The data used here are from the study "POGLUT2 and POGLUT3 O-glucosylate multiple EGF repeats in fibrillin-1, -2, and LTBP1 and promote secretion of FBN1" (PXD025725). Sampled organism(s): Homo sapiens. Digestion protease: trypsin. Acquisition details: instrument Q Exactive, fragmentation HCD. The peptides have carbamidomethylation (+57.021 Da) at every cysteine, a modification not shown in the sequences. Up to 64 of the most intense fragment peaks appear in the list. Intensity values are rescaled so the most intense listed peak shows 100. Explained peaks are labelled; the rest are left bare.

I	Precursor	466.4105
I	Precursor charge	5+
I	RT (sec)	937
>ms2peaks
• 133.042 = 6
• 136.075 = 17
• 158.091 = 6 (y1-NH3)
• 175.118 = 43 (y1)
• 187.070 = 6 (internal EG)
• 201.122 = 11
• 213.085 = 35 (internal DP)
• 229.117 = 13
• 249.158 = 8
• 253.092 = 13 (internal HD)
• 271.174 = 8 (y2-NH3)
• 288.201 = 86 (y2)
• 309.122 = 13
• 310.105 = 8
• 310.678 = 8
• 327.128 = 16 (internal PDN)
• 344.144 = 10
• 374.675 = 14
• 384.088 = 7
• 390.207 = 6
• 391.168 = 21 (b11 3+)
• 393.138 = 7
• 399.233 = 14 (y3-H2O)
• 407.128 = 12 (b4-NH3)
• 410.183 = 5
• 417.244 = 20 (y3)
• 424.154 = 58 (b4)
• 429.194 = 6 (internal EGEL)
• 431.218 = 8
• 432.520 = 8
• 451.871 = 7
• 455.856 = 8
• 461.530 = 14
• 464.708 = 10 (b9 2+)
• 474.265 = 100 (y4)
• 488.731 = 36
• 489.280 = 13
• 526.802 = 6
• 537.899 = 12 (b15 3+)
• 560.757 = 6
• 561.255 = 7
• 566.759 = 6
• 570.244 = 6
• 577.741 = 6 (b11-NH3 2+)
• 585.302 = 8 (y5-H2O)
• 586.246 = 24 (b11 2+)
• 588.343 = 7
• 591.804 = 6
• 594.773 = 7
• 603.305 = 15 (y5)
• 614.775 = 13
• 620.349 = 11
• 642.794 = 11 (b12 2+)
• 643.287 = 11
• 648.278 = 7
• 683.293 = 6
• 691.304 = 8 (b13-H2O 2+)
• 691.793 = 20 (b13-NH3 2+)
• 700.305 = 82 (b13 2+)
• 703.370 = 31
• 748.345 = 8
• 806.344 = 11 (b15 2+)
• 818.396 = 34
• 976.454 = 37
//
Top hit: NGHDPGRGHQDLDPDNEGELR (confidence 99%)
PTMs: none | Intensity explained: 60% | Bonds covered: 11 of 20 | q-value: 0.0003 | Protein: Zinc transporter ZIP10 (SLC39A10, Q9ULF5) | Location: 286-306 | Precursor neutral mass: 2327.016 Da | Residues whose order the peaks leave open: N1-D4, P5-H9, Q10-D11, P14-D15
Likely interfering peptide: IDDVVNTR (2+), giving 229.117 is b2 | 344.144 is b3 | 390.207 is y3 | 588.343 is y5 | 703.370 is y6 | 818.396 is y7